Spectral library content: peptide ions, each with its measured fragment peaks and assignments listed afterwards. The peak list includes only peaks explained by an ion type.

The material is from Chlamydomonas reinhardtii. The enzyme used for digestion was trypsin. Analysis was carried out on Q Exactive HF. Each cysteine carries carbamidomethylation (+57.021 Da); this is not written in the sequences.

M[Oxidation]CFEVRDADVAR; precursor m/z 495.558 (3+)
(102.055,0.079) [immonium E]
(120.081,0.096) [immonium F]
(158.093,0.046) [y1-NH3]
(175.119,0.317) [y1]
(246.156,0.057) [y2]
(345.224,0.288) [y3]
(401.713,0.057) [y7²⁺]
(451.247,1.000) [y8²⁺]
(460.254,0.134) [y4]
(506.761,0.063) [y9-H2O²⁺]
(515.769,0.663) [y9²⁺]
(531.288,0.113) [y5]
(589.301,0.849) [y10²⁺]
(646.319,0.263) [y6]
(669.314,0.632) [y11²⁺]
(785.387,0.302) [y7-NH3]
Reliability: near certain, 99%